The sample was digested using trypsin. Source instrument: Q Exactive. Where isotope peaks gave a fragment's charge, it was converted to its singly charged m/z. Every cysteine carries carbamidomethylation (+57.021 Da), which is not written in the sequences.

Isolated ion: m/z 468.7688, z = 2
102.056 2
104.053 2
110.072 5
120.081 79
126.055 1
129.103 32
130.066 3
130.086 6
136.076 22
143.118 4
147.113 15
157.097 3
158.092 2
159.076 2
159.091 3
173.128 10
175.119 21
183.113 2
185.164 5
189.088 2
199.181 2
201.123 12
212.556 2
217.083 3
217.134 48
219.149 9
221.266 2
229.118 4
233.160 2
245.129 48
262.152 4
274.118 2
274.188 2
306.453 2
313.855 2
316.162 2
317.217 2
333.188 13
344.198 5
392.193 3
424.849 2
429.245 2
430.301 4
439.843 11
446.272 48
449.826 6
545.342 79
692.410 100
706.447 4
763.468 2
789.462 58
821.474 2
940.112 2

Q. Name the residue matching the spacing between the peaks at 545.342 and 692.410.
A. Gap of 147.068 observed, consistent with residue mass 147.068 for phenylalanine (F).

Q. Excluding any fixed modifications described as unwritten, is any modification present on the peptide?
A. None to report.

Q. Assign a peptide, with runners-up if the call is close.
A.
- FPFVLASR [0.99]

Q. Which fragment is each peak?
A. 120.081 = Imm-F, 158.092 = y1-NH3, 159.076 = internal AS, 175.119 = y1, 217.134 = a2, 245.129 = b2, 262.152 = y2, 316.162 = y3-NH3, 333.188 = y3, 344.198 = internal PFV, 392.193 = b3, 429.245 = y4-NH3, 446.272 = y4, 545.342 = y5, 692.410 = y6, 789.462 = y7

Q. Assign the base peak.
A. m/z 692.410 is identified as y6, representing the last 6 residues (FVLASR), charge 1+.

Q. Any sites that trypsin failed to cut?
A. Count: 0.

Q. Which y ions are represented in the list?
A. y1, y2, y3, y4, y5, y6 and y7.

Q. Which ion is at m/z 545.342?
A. The peak at m/z 545.342 belongs to y5, i.e. the last 5 residues (VLASR), charge 1+.